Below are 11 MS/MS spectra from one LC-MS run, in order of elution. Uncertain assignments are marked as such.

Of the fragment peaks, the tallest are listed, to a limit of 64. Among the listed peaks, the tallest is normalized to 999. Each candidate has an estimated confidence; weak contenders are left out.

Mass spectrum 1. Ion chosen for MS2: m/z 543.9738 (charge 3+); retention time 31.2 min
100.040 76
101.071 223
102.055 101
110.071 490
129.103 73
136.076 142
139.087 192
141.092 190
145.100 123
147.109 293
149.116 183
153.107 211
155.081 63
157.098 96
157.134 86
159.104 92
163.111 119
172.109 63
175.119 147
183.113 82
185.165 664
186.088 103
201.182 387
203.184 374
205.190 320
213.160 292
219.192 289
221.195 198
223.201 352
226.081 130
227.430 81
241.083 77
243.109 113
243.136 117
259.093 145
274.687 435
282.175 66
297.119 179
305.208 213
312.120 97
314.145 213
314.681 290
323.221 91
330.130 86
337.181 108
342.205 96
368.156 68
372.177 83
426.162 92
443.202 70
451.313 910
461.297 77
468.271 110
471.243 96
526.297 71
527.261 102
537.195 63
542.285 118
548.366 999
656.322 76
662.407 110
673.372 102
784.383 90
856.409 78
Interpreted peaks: y(1) (451.313); y(2) (548.366); y(2)++ (274.687); y(3) (662.407); b(2) (213.160); b(3) (342.205); b(4) (471.243); b(5) (542.285); b(6) (656.322); b(7) (784.383); a(2) (185.165); EEA-H2O internal (312.120); ANQ internal (314.145); EEA internal (330.130); LEE internal (372.177); imm Q (101.071); imm E (102.055)
Matches:
1. VLEEANQAINPK[+304.2054]	0.99
Matched intensity: 39% | Bond coverage: 9 of 11 | Taxon: Capra hircus

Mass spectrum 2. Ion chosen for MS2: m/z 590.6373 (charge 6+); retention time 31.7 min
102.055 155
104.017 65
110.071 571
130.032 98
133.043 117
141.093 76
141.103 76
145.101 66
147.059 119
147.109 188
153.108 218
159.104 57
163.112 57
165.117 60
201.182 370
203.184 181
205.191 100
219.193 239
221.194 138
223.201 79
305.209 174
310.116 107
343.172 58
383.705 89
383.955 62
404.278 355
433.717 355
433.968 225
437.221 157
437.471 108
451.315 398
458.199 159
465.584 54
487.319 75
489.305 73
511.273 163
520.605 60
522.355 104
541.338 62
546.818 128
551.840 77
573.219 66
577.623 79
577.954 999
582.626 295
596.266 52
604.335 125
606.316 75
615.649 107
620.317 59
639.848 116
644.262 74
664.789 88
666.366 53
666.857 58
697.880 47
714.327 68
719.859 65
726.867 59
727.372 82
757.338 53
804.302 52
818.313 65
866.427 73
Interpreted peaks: y(1) (451.315); y(2) (522.355); y(6)++ (489.305); y(7)++ (546.818); y(8)++ (604.335); y(9)++ (639.848); y(10)++ (719.859); b(1) (404.278); b(2) (541.338); b(3)++ (487.319); b(4)++ (551.840); b(9)+++ (582.626); b(10)+++ (620.317); HGD internal (310.116); DRA internal (343.172); ADDR internal (458.199); imm E (102.055); imm H (110.071); imm C(cam) (133.043); tag ion (305.209)
Matches:
1. [+304.2054]-VHK[+304.2054]EC[+57.0215]C[+71.0371]HGDLLEC[+57.0215]ADDRADLAK[+304.2054]	0.65

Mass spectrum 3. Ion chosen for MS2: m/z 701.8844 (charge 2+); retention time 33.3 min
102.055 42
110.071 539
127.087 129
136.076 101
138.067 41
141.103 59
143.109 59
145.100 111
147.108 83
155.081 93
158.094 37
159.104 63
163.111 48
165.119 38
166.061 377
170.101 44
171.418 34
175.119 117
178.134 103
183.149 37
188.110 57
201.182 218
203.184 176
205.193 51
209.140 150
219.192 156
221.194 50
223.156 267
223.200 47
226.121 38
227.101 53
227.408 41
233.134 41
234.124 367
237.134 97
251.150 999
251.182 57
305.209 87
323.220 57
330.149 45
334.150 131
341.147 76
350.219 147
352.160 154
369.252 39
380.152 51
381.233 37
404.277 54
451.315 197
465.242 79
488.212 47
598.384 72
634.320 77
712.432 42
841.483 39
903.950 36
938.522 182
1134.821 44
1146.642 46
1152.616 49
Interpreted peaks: y(1) (451.315); y(2) (598.384); y(3) (712.432); y(4) (841.483); y(5) (938.522); y(7) (1152.616); b(2) (251.150); b(3) (350.219); b(4) (465.242); a(2) (223.156); PEN internal (341.147); HVD internal (352.160); PENF internal (488.212); imm E (102.055); imm H (110.071)
Matches:
1. LHVDPENFK[+304.2054]	0.99
Matched intensity: 43% | Bond coverage: 7 of 8

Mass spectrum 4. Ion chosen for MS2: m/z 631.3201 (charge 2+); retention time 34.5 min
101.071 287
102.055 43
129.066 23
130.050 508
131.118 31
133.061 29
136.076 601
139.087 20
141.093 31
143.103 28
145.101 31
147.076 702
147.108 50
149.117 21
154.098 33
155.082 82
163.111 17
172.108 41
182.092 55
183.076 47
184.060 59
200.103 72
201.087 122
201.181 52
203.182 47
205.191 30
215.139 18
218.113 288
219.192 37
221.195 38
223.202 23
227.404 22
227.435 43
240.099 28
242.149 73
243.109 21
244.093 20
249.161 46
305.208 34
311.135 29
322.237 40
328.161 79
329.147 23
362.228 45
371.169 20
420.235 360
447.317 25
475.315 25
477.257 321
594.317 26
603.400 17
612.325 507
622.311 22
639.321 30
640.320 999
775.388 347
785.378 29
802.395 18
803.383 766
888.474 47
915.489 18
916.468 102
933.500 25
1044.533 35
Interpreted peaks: y(1) (147.076); y(2) (218.113); y(5) (622.311); y(6) (785.378); b(1) (420.235); b(2) (477.257); b(3) (640.320); b(4) (803.383); b(5) (916.468); b(6) (1044.533); y(1)-H2O (129.066); y(1)-NH3 (130.050); y(2)-H2O (200.103); y(2)-NH3 (201.087); y(3)-H2O (328.161); y(3)-NH3 (329.147); a(3) (612.325); a(4) (775.388); a(5) (888.474); IQ internal (242.149); imm Q (101.071); imm Y (136.076)
Matches:
1. [+304.2054]-DGYYIQAQ	0.99
Matched intensity: 82% | Bond coverage: 7 of 7 | Termini: one end was not made by the enzyme

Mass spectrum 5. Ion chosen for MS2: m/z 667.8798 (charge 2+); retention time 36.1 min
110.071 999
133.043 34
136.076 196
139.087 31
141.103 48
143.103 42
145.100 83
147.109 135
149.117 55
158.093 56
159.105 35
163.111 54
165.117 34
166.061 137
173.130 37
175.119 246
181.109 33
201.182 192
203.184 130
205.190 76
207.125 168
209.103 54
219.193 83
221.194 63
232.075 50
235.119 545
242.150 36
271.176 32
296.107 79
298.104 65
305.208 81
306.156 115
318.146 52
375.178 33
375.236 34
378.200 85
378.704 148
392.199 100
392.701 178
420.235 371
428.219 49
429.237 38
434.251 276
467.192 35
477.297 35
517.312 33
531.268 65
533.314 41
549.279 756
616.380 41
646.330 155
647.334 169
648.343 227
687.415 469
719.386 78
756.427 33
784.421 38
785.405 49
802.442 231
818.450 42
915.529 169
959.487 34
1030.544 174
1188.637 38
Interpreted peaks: y(1) (175.119); y(3) (375.236); y(5) (517.312); y(6) (616.380); y(7) (687.415); y(8) (802.442); y(9) (915.529); b(1) (420.235); b(2) (533.314); b(3) (648.343); b(4) (719.386); b(5) (818.450); y(1)-NH3 (158.093); y(2)-NH3 (271.176); y(8)-H2O (784.421); y(8)-NH3 (785.405); b(8)-NH3 (1030.544); AVA internal (242.150)
Matches:
1. [+304.2054]-DIN[+0.9840]AVAASLR	0.99
Matched intensity: 28% | Bond coverage: 7 of 9

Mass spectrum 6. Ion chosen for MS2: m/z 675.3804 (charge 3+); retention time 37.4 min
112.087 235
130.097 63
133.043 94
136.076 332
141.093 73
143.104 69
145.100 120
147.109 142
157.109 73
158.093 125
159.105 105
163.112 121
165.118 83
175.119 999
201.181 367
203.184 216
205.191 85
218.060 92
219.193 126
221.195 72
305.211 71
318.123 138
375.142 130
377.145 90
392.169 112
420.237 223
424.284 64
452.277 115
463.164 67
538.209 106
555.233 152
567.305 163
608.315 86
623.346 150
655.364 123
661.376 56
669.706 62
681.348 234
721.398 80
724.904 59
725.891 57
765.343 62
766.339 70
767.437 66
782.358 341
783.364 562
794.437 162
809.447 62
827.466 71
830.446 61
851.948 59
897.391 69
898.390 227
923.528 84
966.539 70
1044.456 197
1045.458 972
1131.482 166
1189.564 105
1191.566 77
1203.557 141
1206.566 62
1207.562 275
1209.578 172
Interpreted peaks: y(1) (175.119); b(1) (420.237); b(3) (608.315); b(4) (721.398); b(9)++ (661.376); b(10)++ (725.891); y(1)-H2O (157.109); y(1)-NH3 (158.093); y(8)-NH3 (966.539); imm R-NH3 (112.087); imm Y (136.076); tag ion (305.211)
Matches:
1. [+304.2054]-DTSLYRPALEELRR via the M+1 peak	0.75

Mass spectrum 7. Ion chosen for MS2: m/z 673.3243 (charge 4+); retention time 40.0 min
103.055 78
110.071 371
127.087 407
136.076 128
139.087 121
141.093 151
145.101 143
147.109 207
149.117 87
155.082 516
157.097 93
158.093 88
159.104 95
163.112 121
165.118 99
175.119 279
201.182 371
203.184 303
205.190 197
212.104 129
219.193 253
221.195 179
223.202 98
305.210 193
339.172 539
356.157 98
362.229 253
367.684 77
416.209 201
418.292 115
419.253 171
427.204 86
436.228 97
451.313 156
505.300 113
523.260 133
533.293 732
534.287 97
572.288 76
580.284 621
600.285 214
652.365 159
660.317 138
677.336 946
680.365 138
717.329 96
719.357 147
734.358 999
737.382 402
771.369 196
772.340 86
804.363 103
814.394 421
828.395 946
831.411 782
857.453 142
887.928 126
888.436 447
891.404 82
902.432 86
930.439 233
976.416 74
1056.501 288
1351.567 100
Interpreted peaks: y(1) (175.119); y(3) (436.228); y(4) (523.260); y(5) (580.284); y(6) (677.336); y(6)++ (339.172); y(7) (734.358); y(7)++ (367.684); y(8) (831.411); y(8)++ (416.209); y(9) (888.436); b(1) (362.229); b(2) (419.253); b(3) (533.293); b(4) (680.365); b(5) (737.382); b(8) (1056.501); b(14)++ (771.369); b(15)++ (828.395); b(17)++ (930.439); y(1)-NH3 (158.093); y(6)-NH3 (660.317); y(7)-NH3 (717.329); y(8)-NH3 (814.394); a(3) (505.300); GP-CO internal (127.087); GP internal (155.082); GPG internal (212.104); PGSN internal (356.157); tag ion (305.210)
Matches:
1. [+304.2054]-GGNFGFGDSR[+14.0157]GGGGNFGPGPGSNFR	0.70
2. [+304.2054]-GGNFGFGD[+14.0157]SRGGGGNFGPGPGSNFR	0.10
These differ only in where the modification sits.

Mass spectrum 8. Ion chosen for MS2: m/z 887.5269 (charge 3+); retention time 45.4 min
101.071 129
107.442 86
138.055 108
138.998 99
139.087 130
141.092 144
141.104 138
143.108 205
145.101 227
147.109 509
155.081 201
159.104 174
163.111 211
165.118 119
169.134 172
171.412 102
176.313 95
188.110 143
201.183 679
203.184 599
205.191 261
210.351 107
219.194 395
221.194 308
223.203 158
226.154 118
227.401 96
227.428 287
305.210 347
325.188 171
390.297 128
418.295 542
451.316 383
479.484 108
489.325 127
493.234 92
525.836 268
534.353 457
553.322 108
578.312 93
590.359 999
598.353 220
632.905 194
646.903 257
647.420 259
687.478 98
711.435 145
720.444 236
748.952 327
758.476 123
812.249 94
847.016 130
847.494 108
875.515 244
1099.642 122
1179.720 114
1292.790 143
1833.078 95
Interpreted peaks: y(1) (451.316); y(2) (598.353); y(3) (711.435); b(1) (418.295); b(2) (489.325); b(4)++ (525.836); b(5) (1179.720); b(5)++ (590.359); b(6) (1292.790); b(6)++ (646.903); b(7)++ (720.444); b(8)++ (748.952); b(10)++ (847.016); y(2)-CH4SO (534.353); a(1) (390.297); PVQ internal (325.188); imm Q (101.071); tag ion (305.210)
Matches:
1. [+304.2054]-IAK[+304.2054]EEIFGPVQQIM[+15.9949]K[+304.2054] via the M+1 peak	0.98
Matched intensity: 40% | Bond coverage: 11 of 14

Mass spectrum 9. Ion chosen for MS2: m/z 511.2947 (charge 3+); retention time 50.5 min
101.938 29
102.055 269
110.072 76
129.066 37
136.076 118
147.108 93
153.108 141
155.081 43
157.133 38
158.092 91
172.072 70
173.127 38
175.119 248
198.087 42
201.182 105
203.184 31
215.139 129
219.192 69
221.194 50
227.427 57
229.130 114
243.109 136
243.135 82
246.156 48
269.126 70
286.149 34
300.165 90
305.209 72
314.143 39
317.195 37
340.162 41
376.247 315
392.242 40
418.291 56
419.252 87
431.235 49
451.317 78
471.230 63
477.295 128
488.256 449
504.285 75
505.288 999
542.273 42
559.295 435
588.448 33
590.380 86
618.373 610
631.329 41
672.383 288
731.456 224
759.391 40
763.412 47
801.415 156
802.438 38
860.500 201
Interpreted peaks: y(1) (175.119); y(2) (246.156); y(3) (317.195); y(4) (431.235); y(5) (488.256); y(6) (559.295); y(7) (672.383); y(8) (801.415); b(1) (376.247); b(2) (505.288); b(3) (618.373); b(4) (731.456); b(5) (860.500); y(1)-NH3 (158.092); y(2)-NH3 (229.130); y(3)-NH3 (300.165); y(5)-NH3 (471.230); y(6)-NH3 (542.273); a(2) (477.295); a(3) (590.380); AG internal (129.066); GN internal (172.072); EI-CO internal (215.139); AGN internal (243.109); EI internal (243.135); AGNA internal (314.143); imm E (102.055); tag ion (305.209)
Matches:
1. [+304.2054]-AEILELAGNAAR	0.99
Matched intensity: 77% | Bond coverage: 11 of 11 | Termini: one end was not made by the enzyme

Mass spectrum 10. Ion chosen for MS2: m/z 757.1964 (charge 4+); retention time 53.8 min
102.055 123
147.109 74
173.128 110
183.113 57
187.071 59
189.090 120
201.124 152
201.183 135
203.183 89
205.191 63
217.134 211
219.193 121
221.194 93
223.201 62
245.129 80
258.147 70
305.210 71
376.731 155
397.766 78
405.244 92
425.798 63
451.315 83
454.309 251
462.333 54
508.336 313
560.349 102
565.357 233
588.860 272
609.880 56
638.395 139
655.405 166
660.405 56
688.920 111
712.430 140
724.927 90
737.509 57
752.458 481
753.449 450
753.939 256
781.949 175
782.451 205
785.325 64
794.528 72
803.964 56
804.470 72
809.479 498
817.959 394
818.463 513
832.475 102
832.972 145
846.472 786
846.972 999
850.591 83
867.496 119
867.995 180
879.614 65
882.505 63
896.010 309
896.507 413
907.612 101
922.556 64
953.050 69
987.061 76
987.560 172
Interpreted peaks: none
Matches: unknown

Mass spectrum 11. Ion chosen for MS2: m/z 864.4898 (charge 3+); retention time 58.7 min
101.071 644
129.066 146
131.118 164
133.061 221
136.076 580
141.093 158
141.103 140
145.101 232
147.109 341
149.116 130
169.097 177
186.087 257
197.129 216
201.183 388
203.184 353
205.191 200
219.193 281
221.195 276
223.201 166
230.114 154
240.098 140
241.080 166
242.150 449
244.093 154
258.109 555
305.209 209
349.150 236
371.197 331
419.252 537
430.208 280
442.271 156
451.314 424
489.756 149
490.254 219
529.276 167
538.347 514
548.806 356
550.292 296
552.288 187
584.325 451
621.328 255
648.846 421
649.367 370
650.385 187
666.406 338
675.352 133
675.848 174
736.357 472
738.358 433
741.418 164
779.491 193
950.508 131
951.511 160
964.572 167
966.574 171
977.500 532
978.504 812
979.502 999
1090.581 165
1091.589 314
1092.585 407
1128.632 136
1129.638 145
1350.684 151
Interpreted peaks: y(1) (133.061); b(1) (442.271); b(4) (741.418); b(8)++ (548.806); b(9)++ (584.325); b(10)++ (648.846)
Matches:
1. [+304.2054]-HIADLAGNAEVILPVPAFNVIN	0.75

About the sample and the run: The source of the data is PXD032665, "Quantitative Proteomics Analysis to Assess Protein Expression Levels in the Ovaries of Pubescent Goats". The origin of the sample is Capra hircus. Conditions of this sample: strain: Anhui white goat; material: ovary; itraq mix: prepubertal and pubertal ovaries. The digestion used trypsin. MS used: Q Exactive HF.